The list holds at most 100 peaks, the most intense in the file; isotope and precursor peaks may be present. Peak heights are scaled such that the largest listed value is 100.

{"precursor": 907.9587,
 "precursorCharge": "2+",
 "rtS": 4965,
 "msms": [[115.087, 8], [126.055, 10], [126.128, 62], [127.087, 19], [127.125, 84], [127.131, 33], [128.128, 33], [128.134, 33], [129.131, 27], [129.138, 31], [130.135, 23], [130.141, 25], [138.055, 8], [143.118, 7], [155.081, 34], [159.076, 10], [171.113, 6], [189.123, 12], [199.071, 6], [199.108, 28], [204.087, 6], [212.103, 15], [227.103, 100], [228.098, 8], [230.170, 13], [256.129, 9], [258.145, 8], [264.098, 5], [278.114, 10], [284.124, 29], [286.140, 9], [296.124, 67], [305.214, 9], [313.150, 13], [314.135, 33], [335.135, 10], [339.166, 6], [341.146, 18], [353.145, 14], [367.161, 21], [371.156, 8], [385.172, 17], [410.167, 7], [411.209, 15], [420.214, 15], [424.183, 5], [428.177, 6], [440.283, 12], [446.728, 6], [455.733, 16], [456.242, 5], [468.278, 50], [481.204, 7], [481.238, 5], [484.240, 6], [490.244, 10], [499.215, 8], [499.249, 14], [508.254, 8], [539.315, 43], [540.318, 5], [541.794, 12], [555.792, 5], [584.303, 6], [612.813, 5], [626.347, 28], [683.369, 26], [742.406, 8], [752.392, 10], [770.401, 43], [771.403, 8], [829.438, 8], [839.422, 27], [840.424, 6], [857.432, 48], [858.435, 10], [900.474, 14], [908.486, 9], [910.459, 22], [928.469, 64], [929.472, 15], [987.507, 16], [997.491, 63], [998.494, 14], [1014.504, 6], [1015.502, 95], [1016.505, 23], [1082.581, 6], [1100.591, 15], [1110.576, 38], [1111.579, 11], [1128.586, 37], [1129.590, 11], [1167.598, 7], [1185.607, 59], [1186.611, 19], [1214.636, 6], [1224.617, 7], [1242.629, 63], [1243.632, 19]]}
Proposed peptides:
#1 [TMTpro]-YASGSSASLGGPESAVA (secure)
Calculated monoisotopic mass: 1813.9019 Da
Mass error: +0.5 ppm
Explained intensity: 84%
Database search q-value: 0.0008
Organism: Homo sapiens
Observed mass: 1813.903 Da
Order taken from the database: P12-A15, V16-A17
What each peak is: y2 at 189.123, b1 at 468.278, b2 at 539.315, b3 at 626.347, b4 at 683.369, b5 at 770.401, b6 at 857.432, b7 at 928.469, b8 at 1015.502, b9 at 1128.586, b10 at 1185.607, b11 at 1242.629, y2-H2O at 171.113, b5-H2O at 752.392, b6-H2O at 839.422, b7-H2O at 910.459, b8-H2O at 997.491, b9-H2O at 1110.576, b10-H2O at 1167.598, b11-H2O at 1224.617, a1 at 440.283, a5 at 742.406, a6 at 829.438, a7 at 900.474, a8 at 987.507, a9 at 1100.591, a11 at 1214.636, int(GP-CO) at 127.087, int(GP) at 155.081, int(AS) at 159.076, int(PE-CO) at 199.108, int(GGP) at 212.103, int(PE) at 227.103, int(SLG) at 258.145, int(GPE) at 284.124, int(PES-H2O) at 296.124, int(PES) at 314.135, int(GGPE) at 341.146, int(GPES) at 371.156, int(PESA) at 385.172, int(PESAV) at 484.240, tag ion at 305.214, tag reporter at 126.128, tag reporter at 127.125, tag reporter at 127.131, tag reporter at 128.128, tag reporter at 128.134, tag reporter at 129.131, tag reporter at 129.138, tag reporter at 130.135, tag reporter at 130.141, b2 iso1 at 540.318, b5 iso1 at 771.403, b6-H2O iso1 at 840.424, b6 iso1 at 858.435, b7 iso1 at 929.472, b8-H2O iso1 at 998.494, b8 iso1 at 1016.505, b9-H2O iso1 at 1111.579, b9 iso1 at 1129.590, b10 iso1 at 1186.611, b11 iso1 at 1243.632

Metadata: The sample derives from Homo sapiens. Protein digestion was performed with trypsin. Instrument and fragmentation method: Orbitrap Exploris 480, HCD.